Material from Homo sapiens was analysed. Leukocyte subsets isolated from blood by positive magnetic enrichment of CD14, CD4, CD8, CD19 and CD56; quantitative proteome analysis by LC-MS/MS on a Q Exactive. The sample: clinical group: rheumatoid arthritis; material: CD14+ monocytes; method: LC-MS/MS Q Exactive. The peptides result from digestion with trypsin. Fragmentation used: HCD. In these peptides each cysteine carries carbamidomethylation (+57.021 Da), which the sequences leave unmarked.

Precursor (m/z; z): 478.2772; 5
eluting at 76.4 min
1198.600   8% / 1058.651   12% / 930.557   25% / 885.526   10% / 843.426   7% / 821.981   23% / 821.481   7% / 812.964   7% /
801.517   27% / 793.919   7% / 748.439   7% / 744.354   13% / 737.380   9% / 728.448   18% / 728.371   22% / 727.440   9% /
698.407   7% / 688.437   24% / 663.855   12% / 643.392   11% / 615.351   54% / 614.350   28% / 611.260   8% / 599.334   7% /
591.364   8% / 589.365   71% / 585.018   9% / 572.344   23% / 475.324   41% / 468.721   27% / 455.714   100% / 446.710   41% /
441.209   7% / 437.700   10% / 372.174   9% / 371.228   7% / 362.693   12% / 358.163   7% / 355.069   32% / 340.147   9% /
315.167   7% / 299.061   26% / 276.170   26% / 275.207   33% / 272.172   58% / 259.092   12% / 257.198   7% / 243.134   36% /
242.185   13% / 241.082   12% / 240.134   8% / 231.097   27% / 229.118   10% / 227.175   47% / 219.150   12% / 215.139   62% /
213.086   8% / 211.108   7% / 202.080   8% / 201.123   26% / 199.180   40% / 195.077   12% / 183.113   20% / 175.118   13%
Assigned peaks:
275.207  y2 +KK
475.324  y4 +SL
589.365  y5 +N
688.437  y6 +V
801.517  y7 +I
930.557  y8 +E
1058.651  y9 +K
643.392  y11^2+ +NL
821.481  y14^2+ +EVQ
885.526  y15^2+ +K
243.134  b2 +IE
372.174  b3 +E
793.919  b13^2+
257.198  y2-H2O
572.344  y5-NH3
698.407  y12-H2O^2+
748.439  y13-NH3^2+
812.964  y14-NH3^2+
1198.600  b10-H2O
215.139  a2
315.167  int. NSL
371.228  int. LKE
Likeliest peptide: IEEVFKEVQNLKEIVNSLKK - high, 99%
PTMs: none | Precursor mass error: +1.0 ppm | Share of listed intensity explained: 35% | Protein: Fibroleukin (FGL2, Q14314) | Residues: 75-94 | Protein's organism: Homo sapiens | Neutral mass: 2386.350 Da